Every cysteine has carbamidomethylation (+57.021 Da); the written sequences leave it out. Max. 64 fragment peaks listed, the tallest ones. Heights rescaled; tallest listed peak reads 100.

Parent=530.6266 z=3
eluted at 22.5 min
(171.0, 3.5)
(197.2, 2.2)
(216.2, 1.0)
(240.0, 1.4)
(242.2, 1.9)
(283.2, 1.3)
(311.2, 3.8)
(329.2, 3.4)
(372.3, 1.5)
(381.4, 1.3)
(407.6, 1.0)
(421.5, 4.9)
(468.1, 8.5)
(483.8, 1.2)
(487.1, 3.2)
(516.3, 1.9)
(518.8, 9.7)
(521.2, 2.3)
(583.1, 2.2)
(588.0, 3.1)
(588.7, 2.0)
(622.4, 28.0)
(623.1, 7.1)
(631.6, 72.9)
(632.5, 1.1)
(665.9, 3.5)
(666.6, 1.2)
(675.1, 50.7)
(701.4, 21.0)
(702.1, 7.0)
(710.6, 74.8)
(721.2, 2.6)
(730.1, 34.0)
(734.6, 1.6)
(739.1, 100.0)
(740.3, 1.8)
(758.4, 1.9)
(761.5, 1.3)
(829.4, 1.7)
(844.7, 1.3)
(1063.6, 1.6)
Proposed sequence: IGASPTPHAEILNAAK
Posterior probability: 99%
Formula: C70H116N20O22
Mass error: +0.4 ppm
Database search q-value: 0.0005
Protein: Lipoprotein (CLNEO_00350, A0A136WHT5)
Taxon: Anaerotignum neopropionicum
Interpreted peaks:
b2	171.0
b4-H2O	311.2
b4	329.2
y12+++	421.5
y14-H2O+++	468.1
y11++	583.1
y12-H2O++	622.4
y12++	631.6
y13-H2O++	665.9
y13++	675.1
y14-H2O++	701.4
y14++	710.6
y15-H2O++	730.1
y15++	739.1
y10	1063.6

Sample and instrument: Species in the dataset: Acetobacterium wieringae and Anaerotignum neopropionicum DSM 3847. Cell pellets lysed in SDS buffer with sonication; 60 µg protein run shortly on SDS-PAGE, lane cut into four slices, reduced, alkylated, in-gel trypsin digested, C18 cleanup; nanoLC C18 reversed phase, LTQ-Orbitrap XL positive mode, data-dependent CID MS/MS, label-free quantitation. Experimental condition: strain: Acetobacterium wieringae strain JM + Anaerotignum neopropionicum DSM 3847; material: cell pellet; treatment: carbon monoxide with 20 mM acetate; medium: basal medium with 1 mM formate, 0.1 g/L yeast extract, 20 mM acetate, CO/N2/CO2 (50:30:20) headspace; time: day 15; extract: SDS lysate, in-gel trypsin digest; fraction: gel slice 3. Enzymatic digestion was performed using trypsin. For these spectra the fragmentation method was CID. Fragments were measured at unit resolution, so match them within 0.5 m/z.